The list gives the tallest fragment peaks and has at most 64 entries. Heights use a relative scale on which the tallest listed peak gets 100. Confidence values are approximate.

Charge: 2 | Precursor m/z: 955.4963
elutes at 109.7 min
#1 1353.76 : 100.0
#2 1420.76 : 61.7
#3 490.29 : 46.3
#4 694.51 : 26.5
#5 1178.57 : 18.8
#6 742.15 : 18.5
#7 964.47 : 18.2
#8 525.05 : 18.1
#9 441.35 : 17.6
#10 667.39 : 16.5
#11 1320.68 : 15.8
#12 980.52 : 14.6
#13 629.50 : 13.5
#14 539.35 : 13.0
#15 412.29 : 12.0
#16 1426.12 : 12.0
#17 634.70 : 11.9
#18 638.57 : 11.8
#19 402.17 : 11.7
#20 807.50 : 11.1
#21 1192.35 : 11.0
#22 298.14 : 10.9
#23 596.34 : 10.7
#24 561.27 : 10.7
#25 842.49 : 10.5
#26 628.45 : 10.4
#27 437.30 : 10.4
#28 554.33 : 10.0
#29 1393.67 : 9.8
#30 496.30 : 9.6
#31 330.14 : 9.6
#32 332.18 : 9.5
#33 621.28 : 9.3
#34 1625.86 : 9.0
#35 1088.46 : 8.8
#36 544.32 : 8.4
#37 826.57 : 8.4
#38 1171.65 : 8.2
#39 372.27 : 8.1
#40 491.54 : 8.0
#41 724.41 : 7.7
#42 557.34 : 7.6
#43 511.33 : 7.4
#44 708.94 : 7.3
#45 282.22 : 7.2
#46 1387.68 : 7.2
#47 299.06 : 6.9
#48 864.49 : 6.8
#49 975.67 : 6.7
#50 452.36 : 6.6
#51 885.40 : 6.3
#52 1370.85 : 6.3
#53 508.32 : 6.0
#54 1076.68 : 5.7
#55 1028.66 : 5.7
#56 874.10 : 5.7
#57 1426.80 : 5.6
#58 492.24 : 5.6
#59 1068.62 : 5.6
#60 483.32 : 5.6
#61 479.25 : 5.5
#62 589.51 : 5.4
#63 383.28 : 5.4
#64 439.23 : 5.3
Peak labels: 1353.76 [y(12)]; 1420.76 [b(13)]; 490.29 [y(4)]; 539.35 [b(5)-H2O]; 1192.35 [b(11)]; 842.49 [b(8)]; 330.14 [a(3)]; 724.41 [b(7)-NH3]; 557.34 [b(5)]; 1076.68 [b(10)-NH3]; 1068.62 [y(9)]; 589.51 [y(5)]
Putative peptide: LEDQAPSTHNVEVPFVK (0.90)
Modified residues: none | Formula: C85H132N22O28 | Theoretical neutral mass: 1908.9581 Da | Mass error: +10.4 ppm | Share of listed intensity explained: 35% | Cleavages seen: 5 of 16 | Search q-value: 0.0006 | Organism: Leishmania donovani | Measured neutral mass: 1908.978 Da

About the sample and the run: The material is from Leishmania donovani. Proteins were cut into peptides with trypsin. The peptides were measured on LTQ Orbitrap Velos. MS2 resolution: low (0.5 m/z tolerance).